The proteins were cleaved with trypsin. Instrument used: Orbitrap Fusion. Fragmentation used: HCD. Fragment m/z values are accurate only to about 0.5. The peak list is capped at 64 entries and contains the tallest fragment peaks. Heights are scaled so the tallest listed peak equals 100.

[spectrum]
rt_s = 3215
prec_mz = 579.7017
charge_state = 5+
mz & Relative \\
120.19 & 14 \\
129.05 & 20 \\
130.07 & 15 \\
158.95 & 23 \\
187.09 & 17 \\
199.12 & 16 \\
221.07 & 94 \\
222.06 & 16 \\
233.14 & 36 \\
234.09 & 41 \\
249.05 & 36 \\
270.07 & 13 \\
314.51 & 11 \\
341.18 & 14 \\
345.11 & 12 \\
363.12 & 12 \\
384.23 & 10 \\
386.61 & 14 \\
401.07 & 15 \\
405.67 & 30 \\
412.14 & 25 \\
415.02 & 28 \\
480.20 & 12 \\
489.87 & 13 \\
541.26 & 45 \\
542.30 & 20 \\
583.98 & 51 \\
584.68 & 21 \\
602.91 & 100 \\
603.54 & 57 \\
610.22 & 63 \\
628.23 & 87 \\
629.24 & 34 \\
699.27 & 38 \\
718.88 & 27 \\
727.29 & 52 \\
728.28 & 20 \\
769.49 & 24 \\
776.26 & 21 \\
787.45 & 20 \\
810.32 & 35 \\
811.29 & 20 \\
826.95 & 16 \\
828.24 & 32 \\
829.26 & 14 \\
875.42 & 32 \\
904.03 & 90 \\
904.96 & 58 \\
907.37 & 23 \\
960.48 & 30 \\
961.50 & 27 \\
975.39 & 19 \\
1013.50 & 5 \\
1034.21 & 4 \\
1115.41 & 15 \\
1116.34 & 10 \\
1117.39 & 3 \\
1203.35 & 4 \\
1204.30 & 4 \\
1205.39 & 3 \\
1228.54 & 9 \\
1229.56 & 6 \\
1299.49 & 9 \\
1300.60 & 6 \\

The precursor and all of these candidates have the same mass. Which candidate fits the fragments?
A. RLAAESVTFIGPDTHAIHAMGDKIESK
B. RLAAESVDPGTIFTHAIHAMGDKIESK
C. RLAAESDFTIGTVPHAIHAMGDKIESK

The answer is A, RLAAESVTFIGPDTHAIHAMGDKIESK.

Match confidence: 0.99
Identified fragments:
a1+ or y1-H2O+ 129.05
y2+ 234.09
b2+ 270.07
b6++ 314.51
b3+ 341.18
y3-H2O+ 345.11
y3+ 363.12
b4+ 412.14
y9++ 489.87
b5+ 541.26
b5+ M+1 542.30
y16+++ 583.98
y17+++ 602.91
b6-H2O+ 610.22
b6+ 628.23
b6+ M+1 629.24
a7+ 699.27
y13++ 718.88
b7+ 727.29
b7+ M+1 728.28
y14++ 769.49
y7+ 776.26
b8-H2O+ 810.32
y15++ 826.95
b8+ or y23+++ 828.24
y16++ 875.42
y17++ 904.03
y8+ 907.37
y18++ or y9-H2O+ 960.48
b9+ 975.39
y19++ 1034.21
y10+ 1115.41
y10+ M+1 1116.34
y11+ 1228.54
y11+ M+1 1229.56
y12+ 1299.49
y12+ M+1 1300.60